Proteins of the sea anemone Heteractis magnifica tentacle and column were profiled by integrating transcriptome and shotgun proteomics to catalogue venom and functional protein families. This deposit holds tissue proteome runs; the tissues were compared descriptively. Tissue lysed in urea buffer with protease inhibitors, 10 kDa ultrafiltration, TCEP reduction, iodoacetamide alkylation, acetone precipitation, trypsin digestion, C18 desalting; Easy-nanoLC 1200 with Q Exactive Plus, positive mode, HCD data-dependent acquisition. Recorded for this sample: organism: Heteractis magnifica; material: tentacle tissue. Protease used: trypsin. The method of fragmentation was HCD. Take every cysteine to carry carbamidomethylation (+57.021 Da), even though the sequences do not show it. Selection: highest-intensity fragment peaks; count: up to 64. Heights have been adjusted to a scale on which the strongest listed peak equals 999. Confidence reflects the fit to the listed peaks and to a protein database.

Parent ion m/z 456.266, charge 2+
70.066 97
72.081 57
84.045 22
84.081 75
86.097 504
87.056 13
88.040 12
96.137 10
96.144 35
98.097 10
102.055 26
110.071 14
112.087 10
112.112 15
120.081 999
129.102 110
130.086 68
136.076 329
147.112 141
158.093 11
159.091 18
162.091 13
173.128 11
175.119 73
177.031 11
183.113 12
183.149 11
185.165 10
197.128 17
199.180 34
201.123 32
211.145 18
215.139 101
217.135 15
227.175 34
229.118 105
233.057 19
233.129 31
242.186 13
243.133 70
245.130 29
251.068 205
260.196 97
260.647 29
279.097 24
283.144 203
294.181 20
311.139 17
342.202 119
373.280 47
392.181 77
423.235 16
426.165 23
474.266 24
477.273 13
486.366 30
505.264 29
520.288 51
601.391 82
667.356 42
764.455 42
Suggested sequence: FYDILIK (fairly high)
Formula: C46H70N8O11
Theoretical neutral mass: 910.5164 Da
Share of listed intensity explained: 73%
Cleavages seen: 6 of 6
Order not shown by the fragments: none
Peak labels:
ion	m/z
K-NH3 immonium	84.081
L/I immonium	86.097
D immonium	88.040
F immonium	120.081
y1-H2O	129.102
y1-NH3	130.086
Y immonium	136.076
y1	147.112
internal-IL-CO	199.180
internal-DI-CO	201.123
internal-IL	227.175
internal-DI	229.118
y2-H2O	242.186
y2	260.196
internal-YD	279.097
a2	283.144
b2	311.139
internal-DIL	342.202
y3	373.280
internal-YDI	392.181
b3	426.165
y4	486.366
internal-YDIL	505.264
y5	601.391
y6	764.455